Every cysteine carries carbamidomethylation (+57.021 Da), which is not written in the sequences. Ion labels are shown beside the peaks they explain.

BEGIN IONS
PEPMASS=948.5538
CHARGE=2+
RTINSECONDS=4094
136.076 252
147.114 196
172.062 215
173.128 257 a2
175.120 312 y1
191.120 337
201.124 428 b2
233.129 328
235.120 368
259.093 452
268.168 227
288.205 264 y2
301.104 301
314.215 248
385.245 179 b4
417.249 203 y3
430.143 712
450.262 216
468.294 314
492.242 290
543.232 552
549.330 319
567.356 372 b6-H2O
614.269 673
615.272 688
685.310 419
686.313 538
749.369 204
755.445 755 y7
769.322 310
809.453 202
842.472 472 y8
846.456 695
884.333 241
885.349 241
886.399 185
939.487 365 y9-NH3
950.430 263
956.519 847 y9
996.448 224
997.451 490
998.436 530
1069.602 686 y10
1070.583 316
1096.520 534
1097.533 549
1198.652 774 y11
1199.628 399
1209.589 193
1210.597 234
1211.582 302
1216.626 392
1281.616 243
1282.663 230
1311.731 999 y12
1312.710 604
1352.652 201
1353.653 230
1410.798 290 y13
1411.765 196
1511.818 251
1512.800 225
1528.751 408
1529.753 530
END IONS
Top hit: TVLATVLELNSPGAIELR
P(correct): 99%
Modified residues: none | Elemental formula: C84H146N22O27 | Monoisotopic mass: 1895.0728 Da | Mass error: +10.7 ppm | Share of listed intensity explained: 29% | Bonds covered: 12 of 17 | Neutral mass: 1895.093 Da | Termini: one end was not made by the enzyme

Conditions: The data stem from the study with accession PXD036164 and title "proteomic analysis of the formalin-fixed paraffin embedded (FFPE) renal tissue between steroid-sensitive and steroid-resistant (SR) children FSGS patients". Sample species: Homo sapiens. Digest: trypsin. The peptide ions were fragmented by HCD; the mass spectrometer was Q Exactive HF.